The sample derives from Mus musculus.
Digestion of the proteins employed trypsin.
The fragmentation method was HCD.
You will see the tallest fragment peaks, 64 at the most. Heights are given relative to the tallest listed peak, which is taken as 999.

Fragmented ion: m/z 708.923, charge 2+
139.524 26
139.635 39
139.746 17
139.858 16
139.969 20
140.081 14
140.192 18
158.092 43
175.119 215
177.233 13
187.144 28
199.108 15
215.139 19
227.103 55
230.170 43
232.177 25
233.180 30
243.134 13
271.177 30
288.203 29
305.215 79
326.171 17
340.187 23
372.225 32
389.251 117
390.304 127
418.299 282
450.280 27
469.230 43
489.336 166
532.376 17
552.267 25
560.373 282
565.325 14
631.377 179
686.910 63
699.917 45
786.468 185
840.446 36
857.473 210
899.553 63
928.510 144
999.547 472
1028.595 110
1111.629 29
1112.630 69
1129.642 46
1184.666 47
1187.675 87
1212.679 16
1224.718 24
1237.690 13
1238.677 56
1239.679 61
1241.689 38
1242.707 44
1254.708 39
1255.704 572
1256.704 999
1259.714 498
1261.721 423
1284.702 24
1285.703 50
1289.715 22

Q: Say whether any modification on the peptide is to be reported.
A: Yes. Modification(s): a TMTpro tag on the N-terminus.

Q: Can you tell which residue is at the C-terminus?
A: Arginine, written R.

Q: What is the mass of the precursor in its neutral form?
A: 1415.831 Da, i.e. (m/z − 1.00728) × 2.

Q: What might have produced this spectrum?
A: (+304.21)-IAAPELETLR
P(correct): 0.99
Alternative assignments: none

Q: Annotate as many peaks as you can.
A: {"175.119": "y1", "288.203": "y2", "389.251": "y3", "631.377": "y5", "857.473": "y7", "928.510": "y8", "999.547": "y9", "418.299": "b1", "489.336": "b2", "560.373": "b3", "786.468": "b5", "899.553": "b6", "1028.595": "b7", "1129.642": "b8", "158.092": "y1-NH3", "271.177": "y2-NH3", "372.225": "y3-NH3", "840.446": "y7-NH3", "1111.629": "b8-H2O", "1224.718": "b9-H2O", "390.304": "a1", "532.376": "a3", "699.917": "precursor-H2O 2+", "187.144": "int. TL-CO", "199.108": "int. PE-CO", "215.139": "int. TL", "227.103": "int. PE", "243.134": "int. EL", "340.187": "int. PEL", "469.230": "int. PELE", "305.215": "cleaved tag"}

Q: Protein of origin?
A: Protein PALS2 (Pals2, Q9JLB0), residues 469 to 478.